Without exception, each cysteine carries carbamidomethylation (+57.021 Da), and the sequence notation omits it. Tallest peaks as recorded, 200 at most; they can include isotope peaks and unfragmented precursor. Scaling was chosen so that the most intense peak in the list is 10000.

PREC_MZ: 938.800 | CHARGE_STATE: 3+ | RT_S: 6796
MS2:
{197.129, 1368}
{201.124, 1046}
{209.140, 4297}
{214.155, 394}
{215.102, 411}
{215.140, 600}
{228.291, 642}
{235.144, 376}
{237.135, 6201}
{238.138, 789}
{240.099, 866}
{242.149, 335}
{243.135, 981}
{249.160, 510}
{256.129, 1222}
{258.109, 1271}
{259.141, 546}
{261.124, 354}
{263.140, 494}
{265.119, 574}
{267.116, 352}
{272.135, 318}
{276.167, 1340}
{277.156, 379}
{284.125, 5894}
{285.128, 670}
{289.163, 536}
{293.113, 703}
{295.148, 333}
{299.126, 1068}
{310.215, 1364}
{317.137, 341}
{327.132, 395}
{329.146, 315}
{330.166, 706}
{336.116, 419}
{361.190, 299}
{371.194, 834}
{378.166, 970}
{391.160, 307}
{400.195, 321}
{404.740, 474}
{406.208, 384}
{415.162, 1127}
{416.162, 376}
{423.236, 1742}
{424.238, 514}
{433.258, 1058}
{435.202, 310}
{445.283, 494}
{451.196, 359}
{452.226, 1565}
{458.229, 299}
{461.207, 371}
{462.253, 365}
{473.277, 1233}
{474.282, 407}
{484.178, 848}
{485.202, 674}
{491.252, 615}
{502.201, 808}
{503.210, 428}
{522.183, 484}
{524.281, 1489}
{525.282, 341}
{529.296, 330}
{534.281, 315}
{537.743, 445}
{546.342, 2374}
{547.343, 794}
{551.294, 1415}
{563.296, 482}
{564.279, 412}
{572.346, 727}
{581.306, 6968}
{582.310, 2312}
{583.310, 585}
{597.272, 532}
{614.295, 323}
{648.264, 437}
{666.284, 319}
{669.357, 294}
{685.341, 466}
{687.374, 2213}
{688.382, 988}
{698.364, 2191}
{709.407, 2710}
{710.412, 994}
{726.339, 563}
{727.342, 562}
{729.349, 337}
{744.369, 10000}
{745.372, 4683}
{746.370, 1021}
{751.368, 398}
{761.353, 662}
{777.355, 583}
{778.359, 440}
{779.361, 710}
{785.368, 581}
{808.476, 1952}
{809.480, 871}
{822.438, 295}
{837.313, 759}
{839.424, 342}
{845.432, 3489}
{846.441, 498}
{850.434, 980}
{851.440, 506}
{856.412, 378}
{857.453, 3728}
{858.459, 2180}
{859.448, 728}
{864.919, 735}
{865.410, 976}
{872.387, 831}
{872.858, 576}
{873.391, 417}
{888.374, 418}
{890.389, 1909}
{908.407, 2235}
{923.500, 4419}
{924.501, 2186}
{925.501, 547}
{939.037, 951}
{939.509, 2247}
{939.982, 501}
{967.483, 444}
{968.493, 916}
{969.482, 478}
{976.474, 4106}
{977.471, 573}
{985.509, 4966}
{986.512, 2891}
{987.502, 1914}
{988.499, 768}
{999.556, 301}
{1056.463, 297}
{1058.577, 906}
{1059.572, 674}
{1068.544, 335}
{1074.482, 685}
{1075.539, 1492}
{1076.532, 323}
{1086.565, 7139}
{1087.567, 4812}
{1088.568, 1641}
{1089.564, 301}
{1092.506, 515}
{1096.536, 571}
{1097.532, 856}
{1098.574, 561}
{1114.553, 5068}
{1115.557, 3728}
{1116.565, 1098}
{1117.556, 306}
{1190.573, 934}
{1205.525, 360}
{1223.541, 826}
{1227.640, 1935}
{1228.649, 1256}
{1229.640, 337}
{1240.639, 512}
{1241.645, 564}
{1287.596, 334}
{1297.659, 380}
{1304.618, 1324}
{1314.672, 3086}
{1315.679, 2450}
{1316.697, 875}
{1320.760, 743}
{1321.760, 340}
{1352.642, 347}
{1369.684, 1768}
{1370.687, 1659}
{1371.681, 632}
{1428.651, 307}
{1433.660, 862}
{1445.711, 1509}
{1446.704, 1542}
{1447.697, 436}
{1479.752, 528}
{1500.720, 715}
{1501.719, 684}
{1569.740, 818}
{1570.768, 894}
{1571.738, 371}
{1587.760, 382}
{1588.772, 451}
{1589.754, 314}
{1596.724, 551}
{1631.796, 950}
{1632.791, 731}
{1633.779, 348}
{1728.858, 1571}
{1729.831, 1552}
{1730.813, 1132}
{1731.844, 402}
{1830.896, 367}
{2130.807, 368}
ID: HVPVIYVDYPGEMSLEQIYGTFTR
Match confidence: 99%
Modified residues: none; Calculated monoisotopic mass: 2813.3735 Da; Intensity explained: 68%
Annotation: 197.129 is internal VP, 201.124 is internal SL, 209.140 is a2+, 214.155 is internal QI-CO, 215.102 is internal VD, 215.140 is internal LE-CO, 235.144 is internal YV-CO, 237.135 is b2+, 238.138 is b2+ isotope, 240.099 is internal EQ-H2O, 242.149 is internal QI, 243.135 is internal LE, 249.160 is internal IY-CO, 258.109 is internal EQ, 259.141 is y2-NH3+, 261.124 is internal YP, 263.140 is internal YV, 276.167 is y2+, 277.156 is internal IY, 284.125 is internal PGE, 285.128 is internal PGE isotope, 310.215 is internal PVI, 330.166 is internal SLE, 371.194 is internal LEQ, 378.166 is internal YVD, 404.740 is b7++, 406.208 is y3-NH3+, 415.162 is internal PGEM, 416.162 is internal PGEM isotope, 423.236 is y3+, 424.238 is y3+ isotope, 433.258 is b4+, 458.229 is internal SLEQ, 461.207 is internal EMSL, 462.253 is b8++, 473.277 is internal PVIY, 474.282 is internal PVIY isotope, 491.252 is internal IYVD, 502.201 is internal PGEMS, 524.281 is y4+, 525.282 is y4+ isotope, 546.342 is b5+, 547.343 is b5+ isotope, 563.296 is y5-H2O+, 564.279 is y5-NH3+, 572.346 is internal PVIYV, 581.306 is y5+, 582.310 is y5+ isotope, 583.310 is y5+ 2nd isotope, 685.341 is b12++, 687.374 is internal PVIYVD, 688.382 is internal PVIYVD isotope, 709.407 is b6+, 710.412 is b6+ isotope, 744.369 is y6+, 745.372 is y6+ isotope, 746.370 is y6+ 2nd isotope, 779.361 is y13-NH3++, 785.368 is b14-H2O++, 808.476 is b7+, 809.480 is b7+ isotope, 856.412 is y15-NH3++, 857.453 is y7+, 858.459 is y7+ isotope, 864.919 is y15++, 923.500 is b8+, 924.501 is b8+ isotope, 925.501 is b8+ 2nd isotope, 968.493 is y8-NH3+, 985.509 is y8+, 986.512 is y8+ isotope, 1068.544 is b9-H2O+, 1086.565 is b9+, 1087.567 is b9+ isotope, 1088.568 is b9+ 2nd isotope, 1089.564 is b9+ 3rd isotope, 1096.536 is y9-H2O+, 1097.532 is y9-NH3+, 1114.553 is y9+, 1115.557 is y9+ isotope, 1116.565 is y9+ 2nd isotope, 1227.640 is y10+, 1228.649 is y10+ isotope, 1240.639 is b11+, 1241.645 is b11+ isotope, 1314.672 is y11+, 1315.679 is y11+ isotope, 1369.684 is b12+, 1370.687 is b12+ isotope, 1371.681 is b12+ 2nd isotope, 1445.711 is y12+, 1446.704 is y12+ isotope, 1447.697 is y12+ 2nd isotope, 1500.720 is b13+, 1501.719 is b13+ isotope, 1569.740 is b14-H2O+, 1587.760 is b14+, 1588.772 is b14+ isotope

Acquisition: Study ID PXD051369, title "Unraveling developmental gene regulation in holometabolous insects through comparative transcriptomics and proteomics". Sample: Bombyx mori. Conditions of this sample: material: whole animal; time: egg, freshly laid (white); stage: egg. Protease for the digest: trypsin. Setup: Orbitrap Exploris 480, HCD.